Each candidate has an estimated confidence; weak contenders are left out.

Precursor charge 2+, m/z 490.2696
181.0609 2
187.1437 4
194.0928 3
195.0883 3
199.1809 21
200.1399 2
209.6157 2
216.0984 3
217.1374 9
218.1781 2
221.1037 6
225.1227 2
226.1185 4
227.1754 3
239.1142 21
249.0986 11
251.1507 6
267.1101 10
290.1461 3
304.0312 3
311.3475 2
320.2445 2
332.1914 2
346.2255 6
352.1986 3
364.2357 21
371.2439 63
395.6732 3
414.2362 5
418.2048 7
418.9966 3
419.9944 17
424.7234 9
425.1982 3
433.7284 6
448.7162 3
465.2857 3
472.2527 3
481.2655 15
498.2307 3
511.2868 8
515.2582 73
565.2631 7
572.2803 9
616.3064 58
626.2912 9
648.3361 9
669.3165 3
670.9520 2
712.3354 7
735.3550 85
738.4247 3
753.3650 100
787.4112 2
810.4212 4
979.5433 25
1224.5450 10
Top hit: LLHTPQDR
Estimated confidence: 0.99
Could also be: none found
Modifications: none; Monoisotopic mass: 978.5247 Da; Explained intensity: 67%; Bond coverage: 6 of 7; Organism: Saccharomyces cerevisiae
Marked peaks: 199.1809 is a2 | 221.1037 is int(HT-H2O) | 226.1185 is int(PQ) | 227.1754 is b2 | 239.1142 is int(HT) | 251.1507 is int(LH) | 290.1461 is y2 | 346.2255 is b3-H2O | 352.1986 is int(LHT) | 364.2357 is b3 | 418.2048 is y3 | 424.7234 is y7-H2O^2+ | 433.7284 is y7^2+ | 465.2857 is b4 | 481.2655 is p-H2O^2+ | 498.2307 is y4-NH3 | 515.2582 is y4 | 616.3064 is y5 | 735.3550 is y6-H2O | 753.3650 is y6 | 787.4112 is b7-H2O | 979.5433 is p

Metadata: Origin (species): Saccharomyces cerevisiae. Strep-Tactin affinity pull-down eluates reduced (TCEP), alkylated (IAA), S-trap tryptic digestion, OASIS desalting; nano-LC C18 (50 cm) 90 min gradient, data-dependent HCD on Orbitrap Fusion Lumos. Conditions of this sample: material: affinity pull-down eluate. Digested with trypsin. Which instrument? Orbitrap Fusion Lumos. Fragments with a clear isotope pattern were recalculated as singly charged ions.